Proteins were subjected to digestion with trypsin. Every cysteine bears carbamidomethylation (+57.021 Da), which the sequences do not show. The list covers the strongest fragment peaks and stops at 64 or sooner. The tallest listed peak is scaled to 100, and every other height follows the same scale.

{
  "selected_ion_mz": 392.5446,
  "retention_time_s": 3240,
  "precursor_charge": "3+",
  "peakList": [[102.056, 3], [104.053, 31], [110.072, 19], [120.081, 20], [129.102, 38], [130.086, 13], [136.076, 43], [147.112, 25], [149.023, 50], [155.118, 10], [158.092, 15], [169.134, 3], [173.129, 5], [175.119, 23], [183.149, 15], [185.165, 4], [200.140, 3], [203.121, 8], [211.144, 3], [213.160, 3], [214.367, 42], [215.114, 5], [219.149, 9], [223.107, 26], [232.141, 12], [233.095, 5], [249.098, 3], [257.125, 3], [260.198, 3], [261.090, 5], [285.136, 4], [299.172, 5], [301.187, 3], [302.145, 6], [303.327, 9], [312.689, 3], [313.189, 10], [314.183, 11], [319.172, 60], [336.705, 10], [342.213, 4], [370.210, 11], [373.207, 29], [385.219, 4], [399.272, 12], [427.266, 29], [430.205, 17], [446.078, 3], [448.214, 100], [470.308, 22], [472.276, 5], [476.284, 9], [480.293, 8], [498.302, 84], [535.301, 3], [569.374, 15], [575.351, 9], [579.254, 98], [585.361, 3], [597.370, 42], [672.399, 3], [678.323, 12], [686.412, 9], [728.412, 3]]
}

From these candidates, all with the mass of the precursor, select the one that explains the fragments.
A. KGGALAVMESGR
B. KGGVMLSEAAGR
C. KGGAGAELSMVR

A: KGGALAVMESGR. Number of matched b and y ions: 11 for A, 3 for B and 3 for C.

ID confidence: 0.99
Peaks accounted for:
imm. E 102.056
imm. M 104.053
y1-NH3 158.092
y1 175.119
y2-NH3 215.114
y2 232.141
int. ME-CO 233.095
int. ME 261.090
int. GGAL 299.172
y3-NH3 302.145
int. GALA 313.189
b4 314.183
y3 319.172
a5 399.272
b5 427.266
y4-H2O 430.205
y4 448.214
a6 470.308
b6-H2O 480.293
b6 498.302
a7 569.374
y5 579.254
b7 597.370
y6 678.323
b8 728.412